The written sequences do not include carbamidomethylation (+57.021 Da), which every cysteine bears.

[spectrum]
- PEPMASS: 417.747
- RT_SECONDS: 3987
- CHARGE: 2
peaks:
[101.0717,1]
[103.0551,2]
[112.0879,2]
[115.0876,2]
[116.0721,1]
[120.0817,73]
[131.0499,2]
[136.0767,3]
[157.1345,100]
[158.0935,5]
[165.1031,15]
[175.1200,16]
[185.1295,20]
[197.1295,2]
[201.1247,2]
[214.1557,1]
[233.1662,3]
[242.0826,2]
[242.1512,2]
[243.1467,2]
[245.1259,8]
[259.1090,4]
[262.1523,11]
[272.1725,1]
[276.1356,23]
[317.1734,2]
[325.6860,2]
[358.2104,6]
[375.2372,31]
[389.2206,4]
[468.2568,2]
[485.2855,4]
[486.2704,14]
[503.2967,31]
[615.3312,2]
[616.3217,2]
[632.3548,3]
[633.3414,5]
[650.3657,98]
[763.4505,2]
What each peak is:
ion	m/z
y(1)	175.1200
y(2)	262.1523
y(3)	375.2372
y(4)	503.2967
y(5)	650.3657
y(5)²⁺	325.6860
y(6)	763.4505
b(2)	185.1295
y(1)-NH3	158.0935
y(2)-NH3	245.1259
y(3)-NH3	358.2104
y(4)-H2O	485.2855
y(4)-NH3	486.2704
y(4)-H2O²⁺	243.1467
y(5)-H2O	632.3548
y(5)-NH3	633.3414
y(5)-NH3²⁺	317.1734
a(2)	157.1345
int(LS)	201.1247
int(QL-CO)	214.1557
int(QL)	242.1512
int(FQ)	276.1356
int(IFQ)	389.2206
immonium Q	101.0717
immonium R-NH3	112.0879
immonium F	120.0817
Top hit: AIFQLSR, firm
Modified residues: none
Chemical formula: C38H63N11O10
Calculated monoisotopic mass: 833.4759 Da
Protein: Glycerol-3-phosphate dehydrogenase (GUT2, A0A1D8PMP1)
Location: 123-129
Precursor neutral mass: 833.479 Da
Residues whose order the peaks leave open: none

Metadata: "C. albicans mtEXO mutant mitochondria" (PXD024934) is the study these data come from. organism=Candida albicans. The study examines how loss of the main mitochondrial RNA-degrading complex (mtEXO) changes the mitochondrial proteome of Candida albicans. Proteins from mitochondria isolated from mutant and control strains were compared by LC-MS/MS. Enzymatic digestion was performed using trypsin. MS/MS on LTQ Orbitrap Elite, fragmentation by HCD.